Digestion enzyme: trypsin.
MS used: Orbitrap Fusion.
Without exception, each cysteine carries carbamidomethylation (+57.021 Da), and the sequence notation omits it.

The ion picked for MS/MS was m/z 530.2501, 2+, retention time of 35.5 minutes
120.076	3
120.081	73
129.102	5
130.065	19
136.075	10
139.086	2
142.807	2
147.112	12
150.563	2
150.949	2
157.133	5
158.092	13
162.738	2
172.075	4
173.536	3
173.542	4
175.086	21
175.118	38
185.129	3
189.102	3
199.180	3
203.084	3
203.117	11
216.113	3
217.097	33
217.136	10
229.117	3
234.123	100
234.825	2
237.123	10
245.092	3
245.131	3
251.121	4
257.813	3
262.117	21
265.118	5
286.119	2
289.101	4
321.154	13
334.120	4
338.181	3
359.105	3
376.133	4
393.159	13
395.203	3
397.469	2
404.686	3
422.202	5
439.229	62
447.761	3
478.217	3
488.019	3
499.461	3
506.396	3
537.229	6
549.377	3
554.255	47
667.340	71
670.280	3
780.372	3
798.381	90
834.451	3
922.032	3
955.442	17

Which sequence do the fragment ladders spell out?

Precursor at m/z 530.2501 and 2+, hence neutral mass 1058.486 Da.

y series (read from the C-terminus; start 19.018, water plus a proton):
y1 175.118: +156.100 = R
y2 338.181: +163.063 = Y
y3 439.229: +101.048 = T
y4 554.255: +115.026 = D
y5 667.340: +113.085 = L/I
y6 798.381: +131.041 = M
From the last y ion up to MH+: 261.11 = possibly F + N

b ladder as read from the N-terminus, with a proton (1.007) as the base:
b2 262.117: +261.110 = possibly F + N
b3 393.159: +131.042 = M

What the steps support is <gap 261.110>MLDTYR; they leave the rest open. I and L are not distinguished.

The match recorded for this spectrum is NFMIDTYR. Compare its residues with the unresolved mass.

The gap of 261.110 is NF, calculated 261.111.
Peptide mass: 1058.486 Da (calculated).

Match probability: 99%
Peak assignments:
immonium F: 120.081
immonium Y: 136.075
y1-NH3: 158.092
y1: 175.118
internal MI-CO: 217.136
internal ID: 229.117
a2: 234.123
internal TY-CO: 237.123
b2-NH3: 245.092
internal MI: 245.131
b2: 262.117
internal TY: 265.118
y2-NH3: 321.154
y2: 338.181
b3-NH3: 376.133
b3: 393.159
y3-NH3: 422.202
y3: 439.229
y4-NH3: 537.229
y4: 554.255
y5: 667.340
y6-H2O: 780.372
y6: 798.381